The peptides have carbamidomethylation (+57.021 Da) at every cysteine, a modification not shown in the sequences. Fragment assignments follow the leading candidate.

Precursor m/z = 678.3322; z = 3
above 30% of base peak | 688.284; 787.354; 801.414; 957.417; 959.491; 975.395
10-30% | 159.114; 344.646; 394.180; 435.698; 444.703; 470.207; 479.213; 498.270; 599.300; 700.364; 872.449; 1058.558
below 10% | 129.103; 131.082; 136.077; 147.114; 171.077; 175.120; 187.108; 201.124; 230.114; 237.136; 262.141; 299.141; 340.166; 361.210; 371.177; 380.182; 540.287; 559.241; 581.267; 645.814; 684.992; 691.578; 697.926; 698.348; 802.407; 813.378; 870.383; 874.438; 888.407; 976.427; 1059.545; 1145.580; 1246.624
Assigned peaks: 147.11 y1 +K, 262.14 y2 +D, 361.21 y3 +V, 498.27 y4 +H, 700.36 y6 +TT, 801.41 y7 +T, 872.45 y8 +A, 959.49 y9 +S, 1058.56 y10 +V, 1145.58 y11 +S, 1246.62 y12 +T, 688.28 b6, 787.35 b7 +V, 888.41 b8 +T, 129.10 y1-18, 559.24 b5-18, 870.38 b8-18, 957.42 b9-18, 159.11 internal SV-28, 187.11 internal SV, 201.12 internal VT, 237.14 internal HV, 340.17 internal TTH
Suggested sequence: M[Oxidation]LVGCE[Dehydrated]VTSVSATTTHVDK (confidence 75%) / anything else (confidence 25%)
Precursor neutral mass: 2031.975 Da

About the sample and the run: The material is from Arabidopsis thaliana. The sample: strain: Col-0; genotype: wild type; material: seedlings (cotyledons); treatment: lincomycin; time: 6 days after sowing; extract: soluble protein fraction. The proteins were cleaved with trypsin. Tandem mass spectra were obtained on Q Exactive.